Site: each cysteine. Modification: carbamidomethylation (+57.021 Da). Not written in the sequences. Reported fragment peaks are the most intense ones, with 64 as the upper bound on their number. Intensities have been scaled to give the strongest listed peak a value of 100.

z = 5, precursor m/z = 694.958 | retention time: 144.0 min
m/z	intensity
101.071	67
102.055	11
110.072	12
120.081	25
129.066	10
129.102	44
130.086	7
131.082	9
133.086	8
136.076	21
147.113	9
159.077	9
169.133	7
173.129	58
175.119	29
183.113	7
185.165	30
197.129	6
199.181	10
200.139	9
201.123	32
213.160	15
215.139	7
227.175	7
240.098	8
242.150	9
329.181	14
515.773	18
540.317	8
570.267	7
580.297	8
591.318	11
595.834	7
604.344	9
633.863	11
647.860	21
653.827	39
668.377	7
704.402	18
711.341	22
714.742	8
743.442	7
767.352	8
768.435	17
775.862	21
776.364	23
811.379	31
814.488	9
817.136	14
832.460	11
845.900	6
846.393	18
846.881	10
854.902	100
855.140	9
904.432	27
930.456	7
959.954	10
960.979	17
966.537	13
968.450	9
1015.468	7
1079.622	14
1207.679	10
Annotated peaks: 175.119 = y1 | 515.773 = y8++ | 580.297 = y9++ | 653.827 = y10++ | 711.341 = y11++ | 775.862 = y12++ | 811.379 = y13++ | 854.902 = y14++ | 570.267 = y14+++ | 904.432 = y15++ | 201.123 = b2 | 329.181 = b3 | 591.318 = b10++ | 647.860 = b11++ | 704.402 = b12++ | 768.435 = b13++ | 832.460 = b14++ | 767.352 = y12-NH3++ | 845.900 = y14-H2O++ | 846.393 = y14-NH3++ | 959.954 = y16-NH3++ | 183.113 = b2-H2O | 173.129 = a2 | 131.082 = int SA-CO | 159.077 = int SA | 199.181 = int LL-CO | 227.175 = int LL | 242.150 = int LQ | 101.071 = imm(Q) | 102.055 = imm(E) | 120.081 = imm(F) | 776.364 = y12++ 13C
What it could be:
  SLQPDKRLENLLQQVSAEDFEKQNEEARR - high, 99%
Formula: C146H240N46O52
Calculated mass: 3469.7550 Da
Protein match: Dedicator of cytokinesis protein 8 (DOCK8, Q8NF50)
Position in protein: 203-231
Protein's organism: Homo sapiens
Measured neutral mass: 3469.754 Da

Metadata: The biological material was derived from Homo sapiens. The peptides come from proteins digested with trypsin. Fragmentation was done with HCD.